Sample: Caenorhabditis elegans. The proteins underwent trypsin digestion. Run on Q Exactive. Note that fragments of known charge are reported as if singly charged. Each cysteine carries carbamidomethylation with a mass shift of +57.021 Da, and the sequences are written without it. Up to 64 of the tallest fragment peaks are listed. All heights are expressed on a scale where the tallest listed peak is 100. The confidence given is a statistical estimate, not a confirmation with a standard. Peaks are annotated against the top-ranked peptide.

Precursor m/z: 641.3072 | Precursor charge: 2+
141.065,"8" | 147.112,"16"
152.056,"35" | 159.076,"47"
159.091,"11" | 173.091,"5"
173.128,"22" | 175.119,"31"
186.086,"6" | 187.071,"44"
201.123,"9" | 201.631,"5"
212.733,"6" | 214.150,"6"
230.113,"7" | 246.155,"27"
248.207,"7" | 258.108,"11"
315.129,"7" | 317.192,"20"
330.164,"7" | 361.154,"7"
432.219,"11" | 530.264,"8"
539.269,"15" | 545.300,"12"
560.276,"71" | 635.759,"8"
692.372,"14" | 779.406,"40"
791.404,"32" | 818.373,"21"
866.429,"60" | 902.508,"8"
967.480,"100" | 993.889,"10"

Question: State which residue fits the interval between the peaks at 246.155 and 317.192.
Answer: The residue matching the gap of 71.037 is alanine (A), residue mass 71.037.

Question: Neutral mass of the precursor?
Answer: The expression (m/z − 1.00728) × 2 evaluates to 1280.600 Da.

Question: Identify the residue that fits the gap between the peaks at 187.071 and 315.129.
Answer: Taking the difference yields 128.058, in agreement with glutamine (Q), residue mass 128.059.

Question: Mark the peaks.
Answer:
* 175.119 = y1
* 246.155 = y2
* 317.192 = y3
* 432.219 = y4
* 545.300 = y5
* 692.372 = y6
* 779.406 = y7
* 866.429 = y8
* 967.480 = y9
* 187.071 = b2
* 315.129 = b3
* 539.269 = y10-18^2
* 159.076 = a2
* 230.113 = internal-QT
* 258.108 = internal-DAA

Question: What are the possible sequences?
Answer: DAQTSSFLDAAR - 0.99